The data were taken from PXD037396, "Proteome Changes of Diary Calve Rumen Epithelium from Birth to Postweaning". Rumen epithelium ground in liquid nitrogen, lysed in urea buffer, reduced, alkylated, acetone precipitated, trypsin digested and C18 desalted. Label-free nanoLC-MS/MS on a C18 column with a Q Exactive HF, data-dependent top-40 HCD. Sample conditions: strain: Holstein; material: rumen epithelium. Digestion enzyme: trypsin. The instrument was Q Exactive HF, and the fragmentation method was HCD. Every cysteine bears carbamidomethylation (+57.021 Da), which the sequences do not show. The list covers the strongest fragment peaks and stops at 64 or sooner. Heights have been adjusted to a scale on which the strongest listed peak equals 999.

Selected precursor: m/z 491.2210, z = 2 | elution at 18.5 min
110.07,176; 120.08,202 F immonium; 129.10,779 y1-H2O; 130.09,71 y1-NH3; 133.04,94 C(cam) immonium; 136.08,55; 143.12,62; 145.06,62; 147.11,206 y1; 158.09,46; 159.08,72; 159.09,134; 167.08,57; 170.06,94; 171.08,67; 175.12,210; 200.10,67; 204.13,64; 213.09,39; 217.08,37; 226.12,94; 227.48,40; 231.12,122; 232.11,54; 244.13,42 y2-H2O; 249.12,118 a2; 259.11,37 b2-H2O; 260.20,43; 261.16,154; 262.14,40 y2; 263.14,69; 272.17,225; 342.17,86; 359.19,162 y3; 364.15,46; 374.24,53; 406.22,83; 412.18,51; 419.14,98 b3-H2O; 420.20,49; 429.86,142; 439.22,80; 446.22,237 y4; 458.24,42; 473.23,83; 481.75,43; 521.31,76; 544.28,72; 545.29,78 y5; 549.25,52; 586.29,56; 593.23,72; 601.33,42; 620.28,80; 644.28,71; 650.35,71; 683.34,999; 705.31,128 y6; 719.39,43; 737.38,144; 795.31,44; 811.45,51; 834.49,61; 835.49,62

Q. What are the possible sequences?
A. {"EFCVSPDK": "99%"}
Likely co-fragmented peptide: SGTSEFLNK (2+), giving 145.06 -> b2 | 261.16 -> y2 | 374.24 -> y3 | 521.31 -> y4 | 650.35 -> y5 | 737.38 -> y6